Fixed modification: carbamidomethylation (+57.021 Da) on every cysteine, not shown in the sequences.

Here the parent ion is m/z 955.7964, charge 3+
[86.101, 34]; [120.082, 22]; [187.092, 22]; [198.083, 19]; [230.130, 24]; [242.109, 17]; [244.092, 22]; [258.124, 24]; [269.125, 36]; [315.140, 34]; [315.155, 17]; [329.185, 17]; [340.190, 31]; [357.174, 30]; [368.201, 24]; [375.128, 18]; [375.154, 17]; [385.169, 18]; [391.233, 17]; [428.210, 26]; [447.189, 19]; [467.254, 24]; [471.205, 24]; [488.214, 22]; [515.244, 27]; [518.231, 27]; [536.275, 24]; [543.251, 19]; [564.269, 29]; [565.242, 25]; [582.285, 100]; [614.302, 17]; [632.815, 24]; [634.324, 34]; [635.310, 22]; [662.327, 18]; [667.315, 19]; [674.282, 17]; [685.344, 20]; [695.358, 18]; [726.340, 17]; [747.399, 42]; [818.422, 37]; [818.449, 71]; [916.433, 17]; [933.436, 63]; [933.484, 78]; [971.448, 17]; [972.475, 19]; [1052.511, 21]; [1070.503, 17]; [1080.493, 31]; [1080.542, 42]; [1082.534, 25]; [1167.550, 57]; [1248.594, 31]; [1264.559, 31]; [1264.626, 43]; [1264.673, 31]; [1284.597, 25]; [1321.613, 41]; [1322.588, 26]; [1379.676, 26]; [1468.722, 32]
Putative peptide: AWGLSSTPGNVVDIFGPSFN[+0.9840]AINEMIK - 98%
Calculated mass: 2864.4055 Da
Precursor error: -13.3 ppm
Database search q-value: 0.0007
Precursor neutral mass: 2864.367 Da
Residues whose order the peaks leave open: A1-W2, L4-N10, V11-D13, F15-G16, N23-E24, M25-K27
Peaks accounted for: 582.285 -> internal-PGNVVD | 933.484 -> y8+ | 818.449 -> y7+ | 1167.550 -> y10+ | 1264.626 -> y11+ | 747.399 -> y6+ | 1080.542 -> y9+ | 269.125 -> internal-PGN | 315.140 -> b3+ | 634.324 -> y5+ | 1468.722 -> y13+ | 357.174 -> internal-INE | 428.210 -> internal-NVVD | 1379.676 -> b14-H2O+ | 1284.597 -> b13+ | 230.130 -> a2+ | 258.124 -> b2+ | 632.815 -> y11++ | 120.082 -> F immonium | 488.214 -> internal-INEM | 1052.511 -> b11-H2O+ | 685.344 -> b7-H2O+ | 447.189 -> internal-PSFN[+0.9840] | 726.340 -> y13-NH3++ | 391.233 -> y3+ | 916.433 -> y8-NH3+ | 971.448 -> b10+

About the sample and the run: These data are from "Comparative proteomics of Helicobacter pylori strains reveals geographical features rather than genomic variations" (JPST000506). The sample: organism: Helicobacter pylori. Protein cleavage by trypsin.